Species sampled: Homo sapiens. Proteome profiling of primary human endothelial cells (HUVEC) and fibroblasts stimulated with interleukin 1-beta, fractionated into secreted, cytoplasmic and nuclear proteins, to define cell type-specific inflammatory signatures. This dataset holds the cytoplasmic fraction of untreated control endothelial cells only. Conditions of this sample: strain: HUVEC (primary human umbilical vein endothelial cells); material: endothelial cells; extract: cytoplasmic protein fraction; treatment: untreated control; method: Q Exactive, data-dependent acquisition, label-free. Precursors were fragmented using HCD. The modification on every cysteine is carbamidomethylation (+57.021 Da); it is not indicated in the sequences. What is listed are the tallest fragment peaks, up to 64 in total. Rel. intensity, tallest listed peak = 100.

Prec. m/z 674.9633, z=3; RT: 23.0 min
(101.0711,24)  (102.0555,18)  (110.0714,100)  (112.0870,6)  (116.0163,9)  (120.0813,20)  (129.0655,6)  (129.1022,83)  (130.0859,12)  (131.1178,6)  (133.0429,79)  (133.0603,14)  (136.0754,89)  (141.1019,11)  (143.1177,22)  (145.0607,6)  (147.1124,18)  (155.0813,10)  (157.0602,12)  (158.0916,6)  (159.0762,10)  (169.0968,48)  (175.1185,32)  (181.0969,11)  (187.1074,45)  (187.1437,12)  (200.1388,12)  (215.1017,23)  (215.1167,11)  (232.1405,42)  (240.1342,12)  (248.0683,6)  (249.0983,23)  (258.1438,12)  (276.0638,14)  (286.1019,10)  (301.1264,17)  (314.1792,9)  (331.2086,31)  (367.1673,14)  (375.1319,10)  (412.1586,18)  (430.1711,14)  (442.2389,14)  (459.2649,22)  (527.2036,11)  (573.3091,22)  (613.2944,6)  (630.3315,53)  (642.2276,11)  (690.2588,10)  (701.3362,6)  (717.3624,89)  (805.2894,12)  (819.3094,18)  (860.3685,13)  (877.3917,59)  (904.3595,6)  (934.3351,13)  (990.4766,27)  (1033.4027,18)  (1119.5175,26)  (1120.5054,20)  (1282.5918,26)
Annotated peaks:
mz,ion
232.1405,y2 +RG
331.2086,y3 +V
459.2649,y4 +Q
573.3091,y5 +N
630.3315,y6 +G
717.3624,y7 +S
877.3917,y8 +C
990.4766,y9 +L
1119.5175,y10 +E
1282.5918,y11 +Y
215.1017,b2 +VD
375.1319,b3 +C
904.3595,b7
1033.4027,b8 +E
215.1167,y2-NH3
314.1792,y3-NH3
442.2389,y4-NH3
860.3685,y8-NH3
187.1074,a2
145.0607,internal SG
248.0683,internal CS
276.0638,internal DC
301.1264,internal HY
412.1586,internal HYE-H2O
430.1711,internal HYE
527.2036,internal CTQH
101.0711,imm Q
102.0555,imm E
110.0714,imm H
112.0870,imm R-NH3
133.0429,imm C(cam)
136.0754,imm Y
Likeliest peptide: VDCTQHYELCSGNQVRG (confidence 99%)
Modified residues: only the fixed ones
Elemental formula: C81H127N27O30S2
Bonds covered: 12 of 16
Protein: Thioredoxin domain-containing protein 5 (TXNDC5, Q8NBS9)
Location: 245-261
Protein's organism: Homo sapiens
Measured neutral mass: 2021.868 Da
Residues the ladder does not order: V1-D2, T4-H6, R16-G17